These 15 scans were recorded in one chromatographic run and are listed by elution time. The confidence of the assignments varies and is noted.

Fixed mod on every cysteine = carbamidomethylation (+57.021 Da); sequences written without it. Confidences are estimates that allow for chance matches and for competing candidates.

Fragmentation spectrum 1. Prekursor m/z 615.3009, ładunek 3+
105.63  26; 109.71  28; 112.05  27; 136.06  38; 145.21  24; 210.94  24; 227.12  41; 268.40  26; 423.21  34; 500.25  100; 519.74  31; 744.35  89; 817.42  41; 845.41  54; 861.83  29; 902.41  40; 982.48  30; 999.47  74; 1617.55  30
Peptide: ARATESQTPNADQGAQAK
Confidence: possible, 60%
Observed mass: 1842.881 Da
Labelled peaks: b8^2+ 423.21; y10^2+ 500.25; b10-18^2+ 519.74; b7 744.35; b8 845.41; y9 902.41; y10-17 982.48; y10 999.47

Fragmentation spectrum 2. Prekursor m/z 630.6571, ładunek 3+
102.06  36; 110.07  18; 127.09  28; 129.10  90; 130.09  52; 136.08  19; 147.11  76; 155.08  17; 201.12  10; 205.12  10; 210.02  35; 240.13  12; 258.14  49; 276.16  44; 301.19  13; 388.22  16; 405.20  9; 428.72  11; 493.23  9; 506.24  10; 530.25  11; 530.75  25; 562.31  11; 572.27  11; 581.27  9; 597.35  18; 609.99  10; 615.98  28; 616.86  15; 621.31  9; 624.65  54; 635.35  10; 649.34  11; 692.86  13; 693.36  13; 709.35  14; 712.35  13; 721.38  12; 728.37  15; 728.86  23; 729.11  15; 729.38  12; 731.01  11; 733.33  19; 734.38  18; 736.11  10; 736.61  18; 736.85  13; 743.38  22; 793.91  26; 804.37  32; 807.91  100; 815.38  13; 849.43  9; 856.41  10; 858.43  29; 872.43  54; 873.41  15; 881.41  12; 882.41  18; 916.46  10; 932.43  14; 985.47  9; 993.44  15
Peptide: RSRLTPVSPESSSTEEK
Confidence: probable, 90%
Formula: C77H132N24O31; Mass error: +0.2 ppm; Intensity explained: 54%; Backbone bonds with an ion: 7 of 16; From protein: Sequestosome-1 (SQSTM1, Q13501); Position in protein: 265-281; Observed mass: 1888.949 Da
Labelled peaks: Imm-E 102.06; y1-18 129.10; y1-17 130.09; y1 147.11; y2-18 258.14; y2 276.16; y3 405.20; y4 506.24; b10^2+ 562.31; y11-18^2+ 581.27; b5-17 597.35; prec-18^3+ 624.65; b12^2+ 649.34; b13^2+ 692.86; b13^2+ isotope 693.36; b14-18^2+ 734.38; y14-18^2+ 736.85; b14^2+ 743.38; b15^2+ 807.91; y16-18^2+ 858.43; b16^2+ 872.43; y9 993.44

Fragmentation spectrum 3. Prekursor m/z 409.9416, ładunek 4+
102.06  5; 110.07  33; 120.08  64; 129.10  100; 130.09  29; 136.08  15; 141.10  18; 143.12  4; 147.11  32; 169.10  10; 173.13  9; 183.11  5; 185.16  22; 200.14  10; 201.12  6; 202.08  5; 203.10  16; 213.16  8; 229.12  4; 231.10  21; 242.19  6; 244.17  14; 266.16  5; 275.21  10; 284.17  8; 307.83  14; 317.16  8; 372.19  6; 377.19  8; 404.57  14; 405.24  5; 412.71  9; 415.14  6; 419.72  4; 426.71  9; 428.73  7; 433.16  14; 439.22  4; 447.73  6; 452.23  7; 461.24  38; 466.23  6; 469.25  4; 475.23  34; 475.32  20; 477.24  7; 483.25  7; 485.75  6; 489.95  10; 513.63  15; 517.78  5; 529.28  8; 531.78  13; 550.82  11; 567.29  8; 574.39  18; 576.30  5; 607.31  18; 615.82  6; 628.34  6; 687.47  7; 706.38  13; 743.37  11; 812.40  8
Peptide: TESDFSNLDSEKHK
Confidence: confident, 99%
Formula: C68H105N19O28; Mass error: -0.2 ppm; Intensity explained: 44%; Backbone bonds with an ion: 8 of 13; From protein: tRNA N(3)-cytidine methyltransferase METTL8, mitochondrial (METTL8, Q9H825); Position in protein: 169-182; Observed mass: 1635.737 Da
Labelled peaks: Imm-E 102.06; Imm-H 110.07; Imm-F 120.08; y1-18 129.10; y1-17 130.09; y1 147.11; a2 203.10; b2 231.10; y2-18 266.16; y2 284.17; y6^2+ 372.19; b4-18 415.14; y7-18^2+ 419.72; y7^2+ 428.73; b4 433.16; y8-17^2+ 477.24; y8^2+ 485.75; y5 628.34; y6 743.37

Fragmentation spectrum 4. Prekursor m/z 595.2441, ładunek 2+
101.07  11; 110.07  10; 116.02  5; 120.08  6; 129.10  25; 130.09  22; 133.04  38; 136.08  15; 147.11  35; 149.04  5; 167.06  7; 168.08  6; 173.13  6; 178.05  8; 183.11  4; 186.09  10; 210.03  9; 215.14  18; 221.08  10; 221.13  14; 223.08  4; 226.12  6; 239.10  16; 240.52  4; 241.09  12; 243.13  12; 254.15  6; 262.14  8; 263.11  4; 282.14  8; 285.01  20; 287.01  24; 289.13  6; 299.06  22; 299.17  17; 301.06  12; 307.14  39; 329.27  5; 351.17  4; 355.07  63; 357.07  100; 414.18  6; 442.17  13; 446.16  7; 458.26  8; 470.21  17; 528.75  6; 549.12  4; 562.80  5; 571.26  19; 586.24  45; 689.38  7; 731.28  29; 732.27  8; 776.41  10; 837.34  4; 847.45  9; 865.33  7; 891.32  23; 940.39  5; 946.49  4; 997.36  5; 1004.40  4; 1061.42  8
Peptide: QGLCCTYCK
Confidence: confident, 99%
Formula: C47H76N14O16S3; Mass error: +0.9 ppm; Intensity explained: 45%; Backbone bonds with an ion: 8 of 8; From protein: Diacylglycerol kinase gamma (DGKG, P49619); Position in protein: 298-306; Observed mass: 1188.474 Da
Labelled peaks: a1 101.07; y1-18 129.10; y1-17 130.09; Imm-C(cam) 133.04; Imm-Y 136.08; y1 147.11; b2-18 168.08; b2 186.09; b3-17 282.14; y2-18 289.13; b3 299.17; y2 307.14; b4-17 442.17; y6^2+ 446.16; y3 470.21; y4 571.26; prec-18^2+ 586.24; y5 731.28; b7-18 865.33; y6 891.32; y7 1004.40; y8 1061.42

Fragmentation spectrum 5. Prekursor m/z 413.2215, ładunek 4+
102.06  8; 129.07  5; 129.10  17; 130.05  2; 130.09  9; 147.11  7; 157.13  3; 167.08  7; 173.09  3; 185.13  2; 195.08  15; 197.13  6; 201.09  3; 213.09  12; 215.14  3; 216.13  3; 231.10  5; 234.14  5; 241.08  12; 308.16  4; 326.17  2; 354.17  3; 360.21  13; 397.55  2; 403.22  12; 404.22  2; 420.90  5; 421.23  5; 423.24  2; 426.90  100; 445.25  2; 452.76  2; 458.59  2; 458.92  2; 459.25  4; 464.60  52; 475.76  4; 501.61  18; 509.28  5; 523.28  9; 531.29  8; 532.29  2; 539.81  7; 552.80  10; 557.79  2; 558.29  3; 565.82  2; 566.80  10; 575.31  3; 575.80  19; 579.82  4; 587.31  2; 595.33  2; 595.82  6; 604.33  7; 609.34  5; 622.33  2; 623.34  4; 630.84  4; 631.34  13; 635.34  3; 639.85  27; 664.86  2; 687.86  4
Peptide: EEIAEYRRQLQSK
Confidence: confident, 98%
Formula: C70H116N22O24; Mass error: +2.2 ppm; Intensity explained: 62%; Backbone bonds with an ion: 6 of 12; From protein: Neurofilament medium polypeptide (NEFM, P07197); Position in protein: 315-327; Observed mass: 1648.857 Da
Labelled peaks: a1 102.06; y1-18 129.10; y1-17 130.09; y1 147.11; int IA-28 157.13; y3-17^2+ 173.09; int IA 185.13; int AE 201.09; y2-18 216.13; a2 231.10; y2 234.14; b2-18 241.08; b3-18 354.17; y8^3+ 360.21; y9^3+ 403.22; y10^3+ 426.90; y11^3+ 464.60; y8-17^2+ 531.29; y8^2+ 539.81; y9-18^2+ 595.33; y9-17^2+ 595.82; y9^2+ 604.33; y10-18^2+ 630.84; y10-17^2+ 631.34; y10^2+ 639.85

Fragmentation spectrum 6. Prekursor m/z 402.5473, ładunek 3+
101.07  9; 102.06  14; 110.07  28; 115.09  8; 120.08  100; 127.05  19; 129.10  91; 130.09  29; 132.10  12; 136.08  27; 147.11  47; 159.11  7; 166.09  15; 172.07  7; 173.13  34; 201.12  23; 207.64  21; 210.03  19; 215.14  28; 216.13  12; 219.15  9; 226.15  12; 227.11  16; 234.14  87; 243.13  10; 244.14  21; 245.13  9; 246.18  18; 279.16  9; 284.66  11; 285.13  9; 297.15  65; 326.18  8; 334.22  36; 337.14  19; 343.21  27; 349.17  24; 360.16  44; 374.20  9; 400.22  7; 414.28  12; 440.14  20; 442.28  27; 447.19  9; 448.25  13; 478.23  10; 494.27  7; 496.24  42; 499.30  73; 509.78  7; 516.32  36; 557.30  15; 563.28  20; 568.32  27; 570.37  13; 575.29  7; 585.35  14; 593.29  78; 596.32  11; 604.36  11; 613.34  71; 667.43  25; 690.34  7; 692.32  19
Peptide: SRVVGNPFDSK
Confidence: confident, 99%
Formula: C52H84N16O17; Mass error: +0.0 ppm; Intensity explained: 61%; Backbone bonds with an ion: 9 of 10; From protein: Aldehyde dehydrogenase, mitochondrial (ALDH2, P05091); Position in protein: 345-355; Observed mass: 1204.620 Da
Labelled peaks: Imm-F 120.08; y1-18 129.10; y1-17 130.09; y1 147.11; y3-18^2+ 166.09; int GN 172.07; y2-18 216.13; b2-17 227.11; y2 234.14; b2 244.14; int PF 245.13; y5^2+ 297.15; b3-17 326.18; b3 343.21; y3 349.17; int PFD 360.16; a4 414.28; b4 442.28; int PFDS 447.19; y4-18 478.23; y4 496.24; b5 499.30; y5-18 575.29; a6 585.35; y5 593.29; b6-17 596.32; b6 613.34

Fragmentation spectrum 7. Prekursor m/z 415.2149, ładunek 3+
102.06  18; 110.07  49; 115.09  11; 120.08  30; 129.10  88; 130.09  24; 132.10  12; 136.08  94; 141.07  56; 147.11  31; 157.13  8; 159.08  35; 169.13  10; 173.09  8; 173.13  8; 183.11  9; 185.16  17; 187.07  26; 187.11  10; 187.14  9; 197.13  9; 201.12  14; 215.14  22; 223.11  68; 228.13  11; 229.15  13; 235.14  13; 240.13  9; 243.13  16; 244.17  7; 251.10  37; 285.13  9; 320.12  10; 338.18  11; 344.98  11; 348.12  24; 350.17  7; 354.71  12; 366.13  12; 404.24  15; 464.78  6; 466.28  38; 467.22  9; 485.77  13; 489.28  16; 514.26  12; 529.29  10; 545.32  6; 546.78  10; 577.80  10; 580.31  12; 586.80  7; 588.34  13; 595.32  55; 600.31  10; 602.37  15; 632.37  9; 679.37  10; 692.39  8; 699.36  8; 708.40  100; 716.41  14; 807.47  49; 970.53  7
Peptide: ADSYVLEYRK
Confidence: confident, 99%
Formula: C56H86N14O18; Mass error: -1.3 ppm; Intensity explained: 51%; Backbone bonds with an ion: 8 of 9; From protein: E3 ubiquitin-protein ligase TRIM36 (TRIM36, Q9NQ86); Position in protein: 445-454; Observed mass: 1242.623 Da
Labelled peaks: Imm-E 102.06; y1-18 129.10; y1-17 130.09; Imm-Y 136.08; y1 147.11; a2 159.08; b2 187.07; int DSY-18 348.12; int SYV 350.17; y5^2+ 354.71; int DSY 366.13; y6^2+ 404.24; y3 466.28; y7^2+ 485.77; y8^2+ 529.29; y9-18^2+ 577.80; y9^2+ 586.80; y4 595.32; y5 708.40; y6 807.47; y7 970.53

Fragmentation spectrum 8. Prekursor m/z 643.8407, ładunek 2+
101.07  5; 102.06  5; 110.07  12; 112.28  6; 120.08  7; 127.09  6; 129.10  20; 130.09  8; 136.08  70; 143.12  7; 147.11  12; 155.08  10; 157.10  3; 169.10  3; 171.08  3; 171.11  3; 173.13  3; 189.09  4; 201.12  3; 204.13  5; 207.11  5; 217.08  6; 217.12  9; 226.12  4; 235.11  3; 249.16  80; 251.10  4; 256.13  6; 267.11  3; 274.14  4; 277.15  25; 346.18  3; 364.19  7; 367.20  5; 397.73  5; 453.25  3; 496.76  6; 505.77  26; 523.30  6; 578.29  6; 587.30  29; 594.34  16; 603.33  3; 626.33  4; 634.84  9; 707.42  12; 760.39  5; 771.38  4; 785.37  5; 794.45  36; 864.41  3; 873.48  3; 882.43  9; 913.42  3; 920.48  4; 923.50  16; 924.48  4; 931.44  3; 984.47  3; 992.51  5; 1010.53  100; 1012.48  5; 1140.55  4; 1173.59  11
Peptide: LYSESLARYGK
Confidence: confident, 99%
Formula: C58H91N15O18; Mass error: +0.2 ppm; Intensity explained: 77%; Backbone bonds with an ion: 10 of 10; Observed mass: 1285.667 Da
Labelled peaks: Imm-E 102.06; y1-18 129.10; y1-17 130.09; Imm-Y 136.08; y1 147.11; int SL-28 173.13; int SE-28 189.09; int SL 201.12; y2 204.13; int SE 217.08; a2 249.16; int YS 251.10; b2 277.15; b3-18 346.18; b3 364.19; y3 367.20; y7^2+ 397.73; y8-18^2+ 453.25; y9-18^2+ 496.76; y9^2+ 505.77; y4 523.30; y10-18^2+ 578.29; y10^2+ 587.30; y5 594.34; prec-18^2+ 634.84; y6 707.42; y7 794.45; b8 920.48; y8 923.50; y9 1010.53; y10 1173.59

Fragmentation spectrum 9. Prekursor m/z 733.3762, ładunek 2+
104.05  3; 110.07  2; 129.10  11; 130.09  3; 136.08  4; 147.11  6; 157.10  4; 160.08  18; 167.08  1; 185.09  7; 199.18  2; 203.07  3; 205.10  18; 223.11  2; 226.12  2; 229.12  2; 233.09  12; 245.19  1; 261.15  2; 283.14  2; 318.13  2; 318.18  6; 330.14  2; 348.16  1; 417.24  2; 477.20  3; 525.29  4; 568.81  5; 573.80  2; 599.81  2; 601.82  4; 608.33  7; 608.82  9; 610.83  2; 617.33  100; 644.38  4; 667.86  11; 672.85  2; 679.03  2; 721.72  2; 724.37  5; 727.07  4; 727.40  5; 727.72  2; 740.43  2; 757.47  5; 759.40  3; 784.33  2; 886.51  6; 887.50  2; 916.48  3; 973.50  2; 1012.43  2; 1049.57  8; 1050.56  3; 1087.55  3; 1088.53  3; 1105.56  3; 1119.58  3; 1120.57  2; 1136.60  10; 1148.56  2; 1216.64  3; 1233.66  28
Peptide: MTPSYEIRAVGNK
Confidence: confident, 99%
Formula: C63H104N18O20S; Mass error: -1.1 ppm; Intensity explained: 77%; Backbone bonds with an ion: 11 of 12; From protein: ATP-dependent RNA helicase A (DHX9, Q08211); Position in protein: 17-29; Observed mass: 1464.738 Da
Labelled peaks: Imm-M 104.05; y1-18 129.10; y1-17 130.09; Imm-Y 136.08; y1 147.11; int VG 157.10; int PS-18 167.08; int PS 185.09; a2 205.10; b2 233.09; y2 261.15; y3 318.18; b3 330.14; int PSY 348.16; y4 417.24; int PSYE 477.20; y9^2+ 525.29; y10^2+ 568.81; y11-18^2+ 608.33; y11-17^2+ 608.82; y11^2+ 617.33; y6 644.38; y12^2+ 667.86; prec-18^2+ 724.37; y7 757.47; y8 886.51; y9 1049.57; y10-17 1119.58; y10 1136.60; y11-17 1216.64; y11 1233.66

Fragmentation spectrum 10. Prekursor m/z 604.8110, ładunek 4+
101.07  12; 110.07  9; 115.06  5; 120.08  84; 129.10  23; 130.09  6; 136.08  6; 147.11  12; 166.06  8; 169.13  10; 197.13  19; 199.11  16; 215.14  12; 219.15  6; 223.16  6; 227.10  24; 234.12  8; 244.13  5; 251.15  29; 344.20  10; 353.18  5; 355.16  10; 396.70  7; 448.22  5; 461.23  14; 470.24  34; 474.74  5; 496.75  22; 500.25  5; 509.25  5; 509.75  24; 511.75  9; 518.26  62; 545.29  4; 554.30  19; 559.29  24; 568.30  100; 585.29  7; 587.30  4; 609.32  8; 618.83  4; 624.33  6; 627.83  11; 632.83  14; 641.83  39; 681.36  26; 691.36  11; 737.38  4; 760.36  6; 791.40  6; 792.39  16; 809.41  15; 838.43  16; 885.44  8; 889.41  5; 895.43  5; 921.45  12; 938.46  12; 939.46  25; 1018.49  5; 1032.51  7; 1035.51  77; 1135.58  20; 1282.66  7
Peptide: LHTDRSAGTPVFVPEQGGYKEK
Confidence: confident, 99%
Formula: C107H166N30O34; Mass error: -1.4 ppm; Intensity explained: 80%; Backbone bonds with an ion: 10 of 21; From protein: TNF receptor-associated factor 3 (TRAF3, Q13114); Position in protein: 21-42; Observed mass: 2415.215 Da
Labelled peaks: Imm-Q 101.07; Imm-H 110.07; Imm-F 120.08; y1-18 129.10; y1-17 130.09; Imm-Y 136.08; y1 147.11; int PV-28 169.13; int PV 197.13; int TP 199.11; a2 223.16; int PE 227.10; b2 251.15; int PVF 344.20; int PEQ 355.16; y7-17^2+ 396.70; b9-18^2+ 461.23; b9^2+ 470.24; y9-18^2+ 509.25; b10-18^2+ 509.75; y9^2+ 518.26; b11-18^2+ 559.29; b11^2+ 568.30; y5 624.33; b12-18^2+ 632.83; b12^2+ 641.83; y6 681.36; b13^2+ 691.36; y7-18 791.40; y7-17 792.39; y7 809.41; b9-18 921.45; y8 938.46; b9 939.46; y9 1035.51; b11 1135.58; b12 1282.66

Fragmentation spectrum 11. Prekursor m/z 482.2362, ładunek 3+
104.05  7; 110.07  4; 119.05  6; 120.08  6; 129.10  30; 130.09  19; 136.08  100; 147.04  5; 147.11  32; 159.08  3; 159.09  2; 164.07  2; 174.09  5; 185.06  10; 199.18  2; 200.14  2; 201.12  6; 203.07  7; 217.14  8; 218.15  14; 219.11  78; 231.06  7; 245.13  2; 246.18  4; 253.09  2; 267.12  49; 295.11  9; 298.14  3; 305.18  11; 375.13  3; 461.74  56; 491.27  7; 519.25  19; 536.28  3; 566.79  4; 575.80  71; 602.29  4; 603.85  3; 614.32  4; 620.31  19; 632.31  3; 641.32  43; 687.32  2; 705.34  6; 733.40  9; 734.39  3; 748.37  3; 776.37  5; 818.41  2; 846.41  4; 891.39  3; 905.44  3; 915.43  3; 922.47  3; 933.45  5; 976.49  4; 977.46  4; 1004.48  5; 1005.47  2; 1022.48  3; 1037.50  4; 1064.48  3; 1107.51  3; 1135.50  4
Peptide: YMLDCRTSLSAK
Confidence: confident, 99%
Formula: C60H101N17O20S2; Mass error: +1.2 ppm; Intensity explained: 65%; Backbone bonds with an ion: 7 of 11; From protein: Non-selective voltage-gated ion channel VDAC3 (VDAC3, Q9Y277); Position in protein: 225-236; Observed mass: 1443.687 Da
Labelled peaks: Imm-M 104.05; y1-18 129.10; y1-17 130.09; Imm-Y 136.08; y1 147.11; int SA 159.08; y2-18 200.14; y2-17 201.12; int ML-28 217.14; y2 218.15; int ML 245.13; a2 267.12; b2 295.11; y3 305.18; y8^2+ 461.74; y9^2+ 519.25; y10-18^2+ 566.79; y10^2+ 575.80; y11-18^2+ 632.31; y11^2+ 641.32; y8 922.47; y9 1037.50

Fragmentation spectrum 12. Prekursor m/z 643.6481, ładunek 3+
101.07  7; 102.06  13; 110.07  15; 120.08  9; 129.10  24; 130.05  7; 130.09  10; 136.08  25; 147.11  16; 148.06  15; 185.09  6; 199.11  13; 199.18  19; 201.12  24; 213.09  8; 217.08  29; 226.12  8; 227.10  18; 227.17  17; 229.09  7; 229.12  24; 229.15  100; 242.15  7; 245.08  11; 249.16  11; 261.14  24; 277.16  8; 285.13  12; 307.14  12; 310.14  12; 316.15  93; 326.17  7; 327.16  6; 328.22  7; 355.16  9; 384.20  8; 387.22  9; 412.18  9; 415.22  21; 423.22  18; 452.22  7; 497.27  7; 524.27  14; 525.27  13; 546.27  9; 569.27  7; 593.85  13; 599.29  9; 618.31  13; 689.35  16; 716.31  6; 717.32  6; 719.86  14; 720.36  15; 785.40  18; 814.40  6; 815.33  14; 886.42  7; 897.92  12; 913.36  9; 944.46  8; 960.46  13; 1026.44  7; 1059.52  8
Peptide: VEVFEHAVNNTAGDDLAK
Confidence: possible, 60%
Observed mass: 1927.922 Da
Labelled peaks: Imm-E 102.06; Imm-H 110.07; Imm-F 120.08; y1-18 129.10; y1-17 130.09; y1 147.11; a2 201.12; b2 229.12; y6 618.31; y7 689.35; y9-18 886.42

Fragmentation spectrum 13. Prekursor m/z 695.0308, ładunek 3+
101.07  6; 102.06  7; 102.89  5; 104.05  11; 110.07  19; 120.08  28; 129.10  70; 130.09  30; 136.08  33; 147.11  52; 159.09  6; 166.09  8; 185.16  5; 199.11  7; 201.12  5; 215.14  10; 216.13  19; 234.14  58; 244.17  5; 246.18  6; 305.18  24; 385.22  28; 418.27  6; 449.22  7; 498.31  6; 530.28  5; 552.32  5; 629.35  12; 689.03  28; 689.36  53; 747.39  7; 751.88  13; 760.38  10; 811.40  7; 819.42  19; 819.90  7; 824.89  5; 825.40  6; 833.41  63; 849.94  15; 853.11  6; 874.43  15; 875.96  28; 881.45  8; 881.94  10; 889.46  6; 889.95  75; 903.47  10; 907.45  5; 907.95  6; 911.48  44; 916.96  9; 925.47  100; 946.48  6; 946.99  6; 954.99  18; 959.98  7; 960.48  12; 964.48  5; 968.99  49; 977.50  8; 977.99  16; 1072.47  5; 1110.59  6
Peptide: RLDLMMNVNTRGTYLASK
Confidence: confident, 99%
Formula: C88H151N27O27S2; Mass error: -0.4 ppm; Intensity explained: 74%; Backbone bonds with an ion: 12 of 17; From protein: Hydroxysteroid dehydrogenase-like protein 2 (HSDL2, Q6YN16); Position in protein: 117-134; Observed mass: 2082.071 Da
Labelled peaks: Imm-M 104.05; y1-18 129.10; y1-17 130.09; Imm-Y 136.08; y1 147.11; y4-17^2+ 201.12; y2-18 216.13; y2 234.14; y3 305.18; b3 385.22; y4 418.27; b4 498.31; b5 629.35; prec-18^3+ 689.03; prec-17^3+ 689.36; b13^2+ 751.88; b6 760.38; b14-17^2+ 824.89; b14-17^2+ isotope 825.40; b14^2+ 833.41; y15^2+ 849.94; b7 874.43; b15-17^2+ 881.45; b15-17^2+ isotope 881.94; b15^2+ 889.95; y16^2+ 907.45; y16^2+ isotope 907.95; b16-17^2+ 916.96; b16^2+ 925.47; y17-18^2+ 954.99; b17-18^2+ 959.98; b17-17^2+ 960.48; b17^2+ 968.99; y10 1110.59

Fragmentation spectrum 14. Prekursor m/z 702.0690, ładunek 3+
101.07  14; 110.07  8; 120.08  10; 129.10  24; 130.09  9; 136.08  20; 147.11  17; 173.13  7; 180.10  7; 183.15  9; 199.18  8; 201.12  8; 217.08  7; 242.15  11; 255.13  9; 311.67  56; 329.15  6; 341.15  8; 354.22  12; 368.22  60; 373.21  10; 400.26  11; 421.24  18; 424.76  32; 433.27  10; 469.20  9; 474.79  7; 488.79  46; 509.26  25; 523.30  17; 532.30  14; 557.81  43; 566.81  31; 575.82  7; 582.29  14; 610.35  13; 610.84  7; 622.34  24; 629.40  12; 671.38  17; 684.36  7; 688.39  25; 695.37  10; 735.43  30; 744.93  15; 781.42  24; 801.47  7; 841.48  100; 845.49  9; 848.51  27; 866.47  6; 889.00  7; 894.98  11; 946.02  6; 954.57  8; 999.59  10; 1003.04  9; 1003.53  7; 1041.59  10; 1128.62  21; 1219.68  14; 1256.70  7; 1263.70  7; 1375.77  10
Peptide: RQSHLLLQSSIPDQQLLK
Confidence: confident, 99%
Formula: C92H158N28O28; Mass error: +2.4 ppm; Intensity explained: 64%; Backbone bonds with an ion: 10 of 17; From protein: Shootin-1 (SHTN1, A0MZ66); Position in protein: 247-264; Observed mass: 2103.185 Da
Labelled peaks: Imm-Q 101.07; Imm-H 110.07; y1-18 129.10; y1-17 130.09; y1 147.11; int SI-28 173.13; int SI 201.12; int LQ 242.15; b4^2+ 255.13; b5^2+ 311.67; int PDQ 341.15; b6^2+ 368.22; y7^2+ 421.24; b7^2+ 424.76; int PDQQ 469.20; b8^2+ 488.79; b4 509.26; b9-18^2+ 523.30; b9^2+ 532.30; b10-18^2+ 566.81; b10^2+ 575.82; int PDQQL 582.29; b5 622.34; y5 629.40; int PDQQLL 695.37; b6 735.43; y7 841.48; b7 848.51; y9 1041.59; y10 1128.62

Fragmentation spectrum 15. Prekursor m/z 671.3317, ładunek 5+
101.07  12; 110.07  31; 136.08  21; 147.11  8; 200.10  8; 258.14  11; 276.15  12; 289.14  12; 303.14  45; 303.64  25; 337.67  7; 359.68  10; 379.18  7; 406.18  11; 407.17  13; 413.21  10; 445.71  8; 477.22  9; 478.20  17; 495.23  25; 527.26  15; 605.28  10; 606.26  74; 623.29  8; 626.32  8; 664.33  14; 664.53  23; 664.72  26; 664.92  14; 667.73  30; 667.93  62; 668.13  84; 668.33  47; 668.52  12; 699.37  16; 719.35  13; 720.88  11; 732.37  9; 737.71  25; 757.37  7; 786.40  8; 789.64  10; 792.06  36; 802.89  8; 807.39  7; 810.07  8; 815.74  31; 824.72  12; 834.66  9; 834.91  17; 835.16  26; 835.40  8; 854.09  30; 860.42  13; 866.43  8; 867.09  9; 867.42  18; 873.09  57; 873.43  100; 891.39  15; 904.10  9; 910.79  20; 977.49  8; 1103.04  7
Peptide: QASHAQLGDAYDQEIRELRATLEMVNHEK
Confidence: confident, 99%
Formula: C141H226N44O49S; Mass error: -1.3 ppm; Intensity explained: 74%; Backbone bonds with an ion: 16 of 28; From protein: Neurofilament medium polypeptide (NEFM, P07197); Position in protein: 140-168; Observed mass: 3351.622 Da
Labelled peaks: a1 101.07; Imm-H 110.07; Imm-Y 136.08; y1 147.11; b2 200.10; y2-18 258.14; y2 276.15; b6-18^2+ 303.14; b7-18^2+ 359.68; b4-18 406.18; b4-17 407.17; y3 413.21; b9-18^2+ 445.71; b5-18 477.22; b5-17 478.20; b5 495.23; y4 527.26; b6-18 605.28; b6-17 606.26; b6 623.29; y5 626.32; prec-18^5+ 667.73; prec-17^5+ 667.93; prec-17^5+ isotope 668.13; prec-17^5+ 2nd isotope 668.33; y17^3+ 699.37; b7-17 719.35; y12^2+ 720.88; y18^3+ 737.71; y6 757.37; y19^3+ 792.06; y20^3+ 815.74; y21^3+ 854.09; y22^3+ 873.09; y22^3+ isotope 873.43; b9-17 891.39; y23^3+ 910.79

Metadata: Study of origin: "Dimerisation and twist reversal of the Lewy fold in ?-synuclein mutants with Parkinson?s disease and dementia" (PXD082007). Derived from Homo sapiens. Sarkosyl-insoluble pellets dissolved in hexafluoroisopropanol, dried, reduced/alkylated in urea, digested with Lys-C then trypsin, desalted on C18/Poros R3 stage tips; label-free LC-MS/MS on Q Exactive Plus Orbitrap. The sample: material: brain; extract: sarkosyl-insoluble fraction; method: label-free LC-MS/MS, Q Exactive Plus. Proteins were cut into peptides with trypsin. Peptides were fragmented with HCD.